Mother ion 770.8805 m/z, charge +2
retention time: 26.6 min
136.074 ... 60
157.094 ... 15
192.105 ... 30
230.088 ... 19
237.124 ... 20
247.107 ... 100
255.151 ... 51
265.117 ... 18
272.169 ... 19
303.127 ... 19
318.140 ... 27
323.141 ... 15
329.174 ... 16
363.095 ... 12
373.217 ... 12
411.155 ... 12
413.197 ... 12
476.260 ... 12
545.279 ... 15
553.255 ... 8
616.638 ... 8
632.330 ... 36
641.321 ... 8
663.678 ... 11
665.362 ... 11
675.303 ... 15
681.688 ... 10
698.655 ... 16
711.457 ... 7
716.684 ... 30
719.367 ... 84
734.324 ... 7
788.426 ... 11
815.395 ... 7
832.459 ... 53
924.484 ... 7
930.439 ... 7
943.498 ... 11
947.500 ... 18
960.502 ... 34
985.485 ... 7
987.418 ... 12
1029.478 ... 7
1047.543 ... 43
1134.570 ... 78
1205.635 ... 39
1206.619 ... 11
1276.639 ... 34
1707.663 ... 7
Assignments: 136.074: Imm-Y | 237.124: a2 | 247.107: b2-H2O | 265.117: b2 | 272.169: y2 | 303.127: internal SSQ | 318.140: b3-H2O | 373.217: y3 | 632.330: y6 | 719.367: y7 | 832.459: y8 | 943.498: y9-NH3 | 960.502: y9 | 1047.543: y10 | 1134.570: y11 | 1205.635: y12 | 1276.639: y13
Match: YTAASSQISSATTPR
P(correct): 0.99
Lower-ranked matches: none found
Formula: C64H105N19O25
Precursor error: -4.2 ppm
Matched intensity: 61%
Cleavages seen: 10 of 14
Protein: DUF1542 domain-containing protein (Cgl2422, Q8NMZ1)
Residues: 89-103
Neutral mass: 1539.746 Da

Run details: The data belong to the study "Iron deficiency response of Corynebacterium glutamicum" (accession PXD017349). The sample derives from Corynebacterium glutamicum ATCC 13032. Sample conditions: strain: ATCC 13032; genotype: wild type; material: cells; medium: glucose minimal medium; time: late exponential phase; treatment: regular iron; dose: 36 µM iron. Enzymatic digestion was performed using trypsin. The experiment used TripleTOF 6600 as its mass spectrometer.